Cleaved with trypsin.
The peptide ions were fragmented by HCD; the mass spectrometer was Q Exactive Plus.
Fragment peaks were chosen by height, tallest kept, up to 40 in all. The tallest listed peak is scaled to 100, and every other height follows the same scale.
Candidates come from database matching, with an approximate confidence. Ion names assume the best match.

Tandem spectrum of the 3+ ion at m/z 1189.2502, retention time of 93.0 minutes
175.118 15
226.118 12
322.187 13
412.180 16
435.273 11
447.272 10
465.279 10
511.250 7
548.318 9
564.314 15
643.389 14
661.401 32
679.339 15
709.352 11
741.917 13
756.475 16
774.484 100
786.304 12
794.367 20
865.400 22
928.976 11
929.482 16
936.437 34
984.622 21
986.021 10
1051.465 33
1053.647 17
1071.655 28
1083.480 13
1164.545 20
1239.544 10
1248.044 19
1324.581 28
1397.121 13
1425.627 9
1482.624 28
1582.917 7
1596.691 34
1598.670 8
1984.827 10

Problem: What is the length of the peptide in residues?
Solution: Residue count: 32.

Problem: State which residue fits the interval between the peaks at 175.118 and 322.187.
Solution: The step is 147.069; phenylalanine (F) has residue mass 147.068 and matches it.

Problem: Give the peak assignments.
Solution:
ion	m/z
y1 +R	175.118
y2 +F	322.187
y3 +L	435.273
y4 +E	564.314
y5 +D	679.339
y6 +D	794.367
y7 +A	865.400
y8 +A	936.437
y9 +D	1051.465
y10 +L	1164.545
y11 +C[Carbamidomethyl]	1324.581
y12 +T	1425.627
y14 +NG	1596.691
y17 +C[Carbamidomethyl]DI	1984.827
y22^2+	1248.044
b4	447.272
b5 +T	548.318
b6 +L	661.401
b7 +L	774.484
b9 +PL	984.622
b10 +S	1071.655
b14^2+	741.917
b17^2+ +VC[Carbamidomethyl]D	928.976
b6-H2O	643.389
b7-H2O	756.475
b10-H2O	1053.647
int. PQ	226.118
int. PQGE	412.180
int. IHTL	465.279
int. PQGEV	511.250
b17^2+ isotope	929.482

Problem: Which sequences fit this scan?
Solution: PVIHTLLPLSPQGEVC[Carbamidomethyl]DINGTC[Carbamidomethyl]LDAADDELFR
Posterior probability: 99%

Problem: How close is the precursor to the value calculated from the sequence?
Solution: Calc. m/z 1189.2482, error +1.7 ppm.

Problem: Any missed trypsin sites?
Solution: None present.

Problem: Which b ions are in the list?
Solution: b4, b5, b6, b7, b9, b10, b14 and b17.